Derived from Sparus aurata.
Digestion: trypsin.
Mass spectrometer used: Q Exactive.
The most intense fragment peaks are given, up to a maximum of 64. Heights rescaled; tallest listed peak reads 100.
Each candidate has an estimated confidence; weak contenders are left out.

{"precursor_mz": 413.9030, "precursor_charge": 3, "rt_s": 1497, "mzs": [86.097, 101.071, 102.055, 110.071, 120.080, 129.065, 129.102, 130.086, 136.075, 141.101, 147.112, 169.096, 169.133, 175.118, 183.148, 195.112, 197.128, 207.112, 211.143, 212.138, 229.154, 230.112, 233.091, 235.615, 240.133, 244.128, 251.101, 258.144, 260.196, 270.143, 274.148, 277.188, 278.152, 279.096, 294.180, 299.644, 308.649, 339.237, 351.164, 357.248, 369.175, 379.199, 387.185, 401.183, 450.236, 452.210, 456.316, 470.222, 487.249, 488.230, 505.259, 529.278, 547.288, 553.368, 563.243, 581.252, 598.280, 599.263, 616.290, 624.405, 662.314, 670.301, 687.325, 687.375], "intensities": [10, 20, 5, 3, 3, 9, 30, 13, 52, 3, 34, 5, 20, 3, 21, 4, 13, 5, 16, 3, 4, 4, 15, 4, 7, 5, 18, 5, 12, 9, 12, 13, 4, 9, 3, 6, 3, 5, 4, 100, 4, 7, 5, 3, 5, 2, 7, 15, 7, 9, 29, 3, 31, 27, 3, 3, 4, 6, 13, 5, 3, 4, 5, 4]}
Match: KEETQAPVPLK [very strong]
Modified residues: none | Formula: C55H94N14O18 | Monoisotopic mass: 1238.6871 Da | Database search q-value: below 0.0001 | Protein: SERPINE1 mRNA binding protein 1a (SERBP1, A0A671W122) | Observed mass: 1238.687 Da | Stretches of unproven order: K1-E2
Matched peaks:
357.248  y3
147.112  y1
129.102  y1-H2O
553.368  y5
183.148  PL-CO internal
169.133  PV-CO internal
101.071  Imm-Q
211.143  PL internal
470.222  b4-H2O
616.290  b5
277.188  y5(2+)
197.128  PV internal
130.086  y1-NH3
260.196  y2
86.097  Imm-L/I
488.230  b4
456.316  y4
240.133  b2-H2O
299.644  b5-H2O(2+)
599.263  b5-NH3
169.096  AP internal
387.185  b3
624.405  y6
687.325  b6
102.055  Imm-E
339.237  y3-H2O
258.144  b2
670.301  b6-NH3
598.280  b5-H2O
230.112  TQ internal
235.615  b4-H2O(2+)
369.175  b3-H2O
294.180  PVP internal
141.101  AP-CO internal
308.649  b5(2+)
Likely interfering peptide: YDPATMK, 2+, precursor 413.19. Ions: y2 278.152, b2 279.096, y3 379.199, y4 450.236, y5 547.288, y6 662.314